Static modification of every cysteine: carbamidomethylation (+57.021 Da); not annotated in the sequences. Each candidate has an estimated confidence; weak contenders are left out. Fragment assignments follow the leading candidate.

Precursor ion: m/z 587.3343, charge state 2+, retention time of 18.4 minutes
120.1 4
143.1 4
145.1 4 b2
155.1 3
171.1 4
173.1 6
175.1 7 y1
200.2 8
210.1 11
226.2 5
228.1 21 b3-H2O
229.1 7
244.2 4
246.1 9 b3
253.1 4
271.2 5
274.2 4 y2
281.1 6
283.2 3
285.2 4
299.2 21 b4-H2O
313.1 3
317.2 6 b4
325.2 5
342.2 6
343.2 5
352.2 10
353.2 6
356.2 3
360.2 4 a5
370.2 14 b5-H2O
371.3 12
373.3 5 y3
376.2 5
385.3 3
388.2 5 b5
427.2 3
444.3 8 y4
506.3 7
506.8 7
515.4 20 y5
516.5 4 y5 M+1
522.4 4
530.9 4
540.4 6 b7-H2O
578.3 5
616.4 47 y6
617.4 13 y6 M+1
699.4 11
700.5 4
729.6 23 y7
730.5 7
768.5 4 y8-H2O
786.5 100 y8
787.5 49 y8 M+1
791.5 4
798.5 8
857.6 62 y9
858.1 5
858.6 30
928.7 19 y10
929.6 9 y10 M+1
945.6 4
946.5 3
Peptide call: GSTAAGLTAAVVR
Certainty: confident, 99%
Formula: C49H88N16O17
Calculated monoisotopic mass: 1172.6513 Da
Error: +2.3 ppm
Intensity explained: 66%
Cleavages seen: 11 of 12
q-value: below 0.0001
From protein: DNA helicase (Nmar_0242, A9A310)
Residues whose order the peaks leave open: G1-S2

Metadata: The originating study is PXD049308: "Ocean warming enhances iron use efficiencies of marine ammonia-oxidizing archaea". Sample from Nitrosopumilus maritimus SCM1. The sample: strain: SCM1; material: whole cells; medium: trace metal clean medium with 1 mM ammonia. Enzyme: trypsin. MS instrument: Orbitrap Fusion. The fragment scans are low resolution (about ±0.5 m/z).